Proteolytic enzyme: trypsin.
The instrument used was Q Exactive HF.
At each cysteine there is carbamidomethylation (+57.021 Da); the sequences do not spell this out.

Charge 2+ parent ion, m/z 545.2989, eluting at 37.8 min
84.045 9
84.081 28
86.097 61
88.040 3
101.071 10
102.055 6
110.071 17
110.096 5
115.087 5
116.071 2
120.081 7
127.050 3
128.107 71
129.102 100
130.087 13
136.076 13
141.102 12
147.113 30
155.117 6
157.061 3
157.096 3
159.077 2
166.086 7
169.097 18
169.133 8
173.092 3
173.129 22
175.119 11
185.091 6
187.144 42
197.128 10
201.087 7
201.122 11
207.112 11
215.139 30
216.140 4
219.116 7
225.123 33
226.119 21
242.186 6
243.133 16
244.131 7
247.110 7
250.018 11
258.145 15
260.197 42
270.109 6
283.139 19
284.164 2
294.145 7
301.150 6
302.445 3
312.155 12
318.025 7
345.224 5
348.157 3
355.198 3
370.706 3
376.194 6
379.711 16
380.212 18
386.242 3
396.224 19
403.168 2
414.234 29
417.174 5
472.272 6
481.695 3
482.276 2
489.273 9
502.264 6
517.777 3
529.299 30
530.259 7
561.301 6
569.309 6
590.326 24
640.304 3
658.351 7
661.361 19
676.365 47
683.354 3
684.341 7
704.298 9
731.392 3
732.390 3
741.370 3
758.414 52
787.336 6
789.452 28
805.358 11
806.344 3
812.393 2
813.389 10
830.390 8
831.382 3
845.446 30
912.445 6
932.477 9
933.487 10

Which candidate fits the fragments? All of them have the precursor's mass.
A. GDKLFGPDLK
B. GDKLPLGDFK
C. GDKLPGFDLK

A, which is GDKLFGPDLK.

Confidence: 99%
Labelled peaks:
147.113: y1
260.197: y2
472.272: y4
529.299: y5
676.365: y6
789.452: y7
301.150: b3
414.234: b4
561.301: b5
129.102: y1-H2O
130.087: y1-NH3
242.186: y2-H2O
658.351: y6-H2O
283.139: b3-H2O
396.224: b4-H2O
812.393: b8-H2O
386.242: a4
270.109: GPD internal
417.174: FGPD internal
84.081: imm(K-NH3)
86.097: imm(L/I)
88.040: imm(D)
120.081: imm(F)